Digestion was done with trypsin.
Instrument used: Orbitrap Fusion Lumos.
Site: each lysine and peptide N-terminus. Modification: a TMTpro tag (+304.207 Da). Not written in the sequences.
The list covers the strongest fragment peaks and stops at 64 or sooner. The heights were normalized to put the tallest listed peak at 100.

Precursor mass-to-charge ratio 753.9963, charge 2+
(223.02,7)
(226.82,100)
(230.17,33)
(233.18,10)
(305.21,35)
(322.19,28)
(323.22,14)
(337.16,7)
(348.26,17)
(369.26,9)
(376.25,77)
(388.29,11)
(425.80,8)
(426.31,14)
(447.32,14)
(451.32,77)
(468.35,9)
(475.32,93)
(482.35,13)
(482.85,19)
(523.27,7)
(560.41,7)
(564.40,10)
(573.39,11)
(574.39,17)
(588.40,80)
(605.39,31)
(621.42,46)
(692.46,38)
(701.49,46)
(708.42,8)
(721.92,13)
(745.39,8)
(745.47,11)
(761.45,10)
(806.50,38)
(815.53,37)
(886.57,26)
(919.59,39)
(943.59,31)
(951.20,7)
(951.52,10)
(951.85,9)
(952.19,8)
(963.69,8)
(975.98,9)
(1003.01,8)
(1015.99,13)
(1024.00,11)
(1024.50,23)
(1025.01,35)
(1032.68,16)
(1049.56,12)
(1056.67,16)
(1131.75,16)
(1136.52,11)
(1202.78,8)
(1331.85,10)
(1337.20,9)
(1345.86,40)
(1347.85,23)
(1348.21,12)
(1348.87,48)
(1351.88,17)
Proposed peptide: AVILNAGIK
Estimated probability: 99%
Calculated mass: 1505.9790 Da | Share of listed intensity explained: 48% | Cleavages seen: 8 of 8 | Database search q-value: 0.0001 | Residues the ladder does not order: none
Peaks accounted for: 305.21 (whole tag), 348.26 (a1), 376.25 (b1), 447.32 (a2), 451.32 (y1), 475.32 (b2), 560.41 (a3), 564.40 (y2), 588.40 (b3), 621.42 (y3), 692.46 (y4), 701.49 (b4), 815.53 (b5), 886.57 (b6), 919.59 (y6), 943.59 (b7), 1032.68 (y7), 1056.67 (b8), 1131.75 (y8)